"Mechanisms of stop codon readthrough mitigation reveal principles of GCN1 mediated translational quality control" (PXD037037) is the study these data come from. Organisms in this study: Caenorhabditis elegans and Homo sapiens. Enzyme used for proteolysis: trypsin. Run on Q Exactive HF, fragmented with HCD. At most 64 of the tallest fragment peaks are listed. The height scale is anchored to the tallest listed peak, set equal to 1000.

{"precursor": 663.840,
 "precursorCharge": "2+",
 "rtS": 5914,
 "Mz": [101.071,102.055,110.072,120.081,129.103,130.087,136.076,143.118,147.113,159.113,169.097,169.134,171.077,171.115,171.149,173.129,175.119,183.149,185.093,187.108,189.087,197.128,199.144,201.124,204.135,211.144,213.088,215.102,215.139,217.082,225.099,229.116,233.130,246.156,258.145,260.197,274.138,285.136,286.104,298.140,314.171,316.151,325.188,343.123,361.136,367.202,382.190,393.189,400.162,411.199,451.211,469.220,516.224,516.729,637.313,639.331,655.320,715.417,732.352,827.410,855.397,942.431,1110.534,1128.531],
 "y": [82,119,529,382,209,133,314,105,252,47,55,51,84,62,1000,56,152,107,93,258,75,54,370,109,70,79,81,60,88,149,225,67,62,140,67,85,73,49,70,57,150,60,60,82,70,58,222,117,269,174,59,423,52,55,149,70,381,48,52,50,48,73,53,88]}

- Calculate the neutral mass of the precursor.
  Applying (m/z − 1.00728) × 2 yields 1325.665 Da.

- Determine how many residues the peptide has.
  13 residues.

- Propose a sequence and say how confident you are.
  VVDTSGIPFHSPA (very strong, 99%)

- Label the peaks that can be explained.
  187.108 [y2], 274.138 [y3], 411.199 [y4], 655.320 [y6], 1128.531 [y11], 199.144 [b2], 314.171 [b3], 169.097 [y2-H2O], 393.189 [y4-H2O], 637.313 [y6-H2O], 171.149 [a2], 143.118 [GI-CO internal], 171.077 [TS-H2O internal], 171.115 [GI internal], 183.149 [IP-CO internal], 185.093 [SP internal], 189.087 [TS internal], 211.144 [IP internal], 215.102 [VD internal], 217.082 [DT internal], 225.099 [HS internal], 258.145 [SGI internal], 285.136 [FH internal], 298.140 [VDT-H2O internal], 316.151 [VDT internal], 361.136 [DTSG internal], 382.190 [PFH internal], 469.220 [PFHS internal], 110.072 [immonium H], 120.081 [immonium F]

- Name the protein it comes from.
  Fatty acid synthase (fasn-1, P91871, Caenorhabditis elegans), residues 714 to 726.

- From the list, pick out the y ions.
  y2, y3, y4, y6 and y11.

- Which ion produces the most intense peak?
  Peak at m/z 171.149, assigned a2: the first 2 residues (VV), charge 1+, minus CO.

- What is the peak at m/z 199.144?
  m/z 199.144 represents b2, namely the first 2 residues (VV), charge 1+.